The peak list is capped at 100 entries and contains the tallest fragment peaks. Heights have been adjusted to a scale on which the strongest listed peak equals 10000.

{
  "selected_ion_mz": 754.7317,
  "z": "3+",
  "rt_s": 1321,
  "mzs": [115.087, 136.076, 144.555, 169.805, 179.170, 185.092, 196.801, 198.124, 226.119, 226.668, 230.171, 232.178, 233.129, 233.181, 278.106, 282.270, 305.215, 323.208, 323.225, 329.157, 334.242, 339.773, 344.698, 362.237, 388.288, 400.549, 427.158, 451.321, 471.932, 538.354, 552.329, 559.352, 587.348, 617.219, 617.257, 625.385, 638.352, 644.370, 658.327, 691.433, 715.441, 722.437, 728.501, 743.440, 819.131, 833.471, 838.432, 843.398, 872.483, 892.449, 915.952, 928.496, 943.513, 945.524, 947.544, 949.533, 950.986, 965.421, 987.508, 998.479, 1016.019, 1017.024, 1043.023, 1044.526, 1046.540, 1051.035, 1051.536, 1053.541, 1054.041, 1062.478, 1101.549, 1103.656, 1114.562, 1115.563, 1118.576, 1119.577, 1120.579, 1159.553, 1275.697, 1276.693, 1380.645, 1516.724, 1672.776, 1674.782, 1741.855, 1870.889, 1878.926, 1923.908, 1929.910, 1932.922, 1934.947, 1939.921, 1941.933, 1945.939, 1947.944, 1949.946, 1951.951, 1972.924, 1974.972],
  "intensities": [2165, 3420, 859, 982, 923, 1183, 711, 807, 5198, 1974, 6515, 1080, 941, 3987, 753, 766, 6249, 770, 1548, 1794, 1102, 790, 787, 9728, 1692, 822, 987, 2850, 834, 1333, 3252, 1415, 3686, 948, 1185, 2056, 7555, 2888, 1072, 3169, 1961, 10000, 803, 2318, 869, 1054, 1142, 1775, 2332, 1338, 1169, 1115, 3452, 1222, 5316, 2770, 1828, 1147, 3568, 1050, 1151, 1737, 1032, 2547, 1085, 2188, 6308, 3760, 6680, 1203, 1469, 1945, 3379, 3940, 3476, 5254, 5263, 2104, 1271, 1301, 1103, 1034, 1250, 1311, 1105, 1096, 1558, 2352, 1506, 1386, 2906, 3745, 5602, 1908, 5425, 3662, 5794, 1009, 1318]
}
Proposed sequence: [TMTpro]-GPQGVEDGDRPQPSSK[TMTpro] (99%)
Modifications: a TMTpro tag on the N-terminus and a TMTpro tag on K16
Monoisotopic mass: 2261.1897 Da
Precursor error: -7.3 ppm
Intensity explained: 35%
Bonds covered: 13 of 15
Protein: Corrinoid adenosyltransferase MMAB (MMAB, Q96EY8)
Observed mass: 2261.173 Da
Order not shown by the fragments: P2-Q3, P11-Q12
Assignments:
  722.437 y(4)
  362.237 b(1)
  638.352 y(9)^2+
  305.215 intact tag
  947.544 y(6)
  587.348 b(3)
  987.508 b(7)
  552.329 y(7)^2+
  644.370 b(4)
  451.321 y(1)
  1044.526 b(8)
  872.483 b(6)
  743.440 b(5)
  1159.553 b(9)
  625.385 y(3)
  715.441 a(5)
  1103.656 y(7)
  950.986 y(15)^2+
  329.157 GDR internal
  559.352 a(3)
  538.354 y(2)
  1276.693 y(9) 13C
  1275.697 y(9)
  838.432 y(13)^2+
  334.242 a(1)
  658.327 b(10)^2+
  833.471 y(5)-NH3

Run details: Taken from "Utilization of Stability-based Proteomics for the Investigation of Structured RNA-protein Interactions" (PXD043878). The analysed material came from Homo sapiens. The sample: strain: LNCaP; material: nuclear lysate. Digested with trypsin. The measurements used Orbitrap Exploris 480 as the mass spectrometer and HCD for fragmentation.